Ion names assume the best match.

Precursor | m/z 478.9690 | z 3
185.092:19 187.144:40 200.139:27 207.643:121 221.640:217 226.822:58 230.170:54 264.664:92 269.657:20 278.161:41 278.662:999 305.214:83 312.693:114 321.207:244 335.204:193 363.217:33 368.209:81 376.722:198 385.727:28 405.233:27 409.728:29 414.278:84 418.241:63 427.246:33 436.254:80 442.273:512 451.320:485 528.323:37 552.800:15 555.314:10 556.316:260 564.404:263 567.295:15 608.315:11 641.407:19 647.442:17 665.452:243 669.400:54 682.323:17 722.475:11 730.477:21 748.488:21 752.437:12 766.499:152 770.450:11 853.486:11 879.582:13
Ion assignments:
451.320	y1 +K[+304.2071]
564.404	y2 +L
665.452	y3 +T
766.499	y4 +T
879.582	y5 +L
442.273	b1 +[+304.2071]-H
221.640	b1++
556.316	b2 +N
278.662	b2++
669.400	b3 +L
335.204	b3++
770.450	b4 +T
385.727	b4++
436.254	b5++ +T
647.442	y3-H2O
748.488	y4-H2O
269.657	b2-H2O++
752.437	b4-H2O
376.722	b4-H2O++
853.486	b5-H2O
427.246	b5-H2O++
414.278	a1
528.323	a2
641.407	a3
305.214	tag ion
Best candidate: [+304.2071]-HNLTTLK[+304.2071], confident, 99%
Chemical formula: C52[13C]14H113N13[15N]4O17 | Precursor error: +0.0 ppm | Observed mass: 1433.885 Da | Stretches of unproven order: none

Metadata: Proteins were proteolysed with trypsin. The peptides were measured on Orbitrap Fusion Lumos.